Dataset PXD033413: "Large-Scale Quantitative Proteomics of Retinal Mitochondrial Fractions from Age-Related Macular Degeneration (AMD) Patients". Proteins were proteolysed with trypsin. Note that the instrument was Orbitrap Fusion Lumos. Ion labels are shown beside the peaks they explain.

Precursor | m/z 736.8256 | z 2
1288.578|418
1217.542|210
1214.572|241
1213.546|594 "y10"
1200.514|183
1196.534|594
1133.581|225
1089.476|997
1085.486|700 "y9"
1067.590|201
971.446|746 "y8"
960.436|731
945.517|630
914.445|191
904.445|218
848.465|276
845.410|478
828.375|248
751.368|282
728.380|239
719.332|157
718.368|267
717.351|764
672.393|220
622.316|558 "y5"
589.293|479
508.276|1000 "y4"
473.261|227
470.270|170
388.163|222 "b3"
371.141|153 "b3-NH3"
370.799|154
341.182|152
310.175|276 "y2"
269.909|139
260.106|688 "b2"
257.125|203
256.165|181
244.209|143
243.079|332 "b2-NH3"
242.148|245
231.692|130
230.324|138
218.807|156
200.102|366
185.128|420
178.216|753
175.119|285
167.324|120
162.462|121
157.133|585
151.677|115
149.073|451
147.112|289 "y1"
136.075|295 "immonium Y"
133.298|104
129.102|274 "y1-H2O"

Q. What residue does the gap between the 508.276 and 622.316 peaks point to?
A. Subtraction gives 114.040, which matches the residue mass of asparagine (N) (114.043).

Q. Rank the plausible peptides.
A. MQQNGYENPTYK (prob. 99%)
Probably mixed in: ALAQEDQGAGEVER, charge 2, m/z 736.85; its peaks: 175.119 y1 | 185.128 b2 | 256.165 b3 | 589.293 y5 | 717.351 y7 | 845.410 y8 | 960.436 y9 | 1089.476 y10 | 1217.542 y11 | 1288.578 y12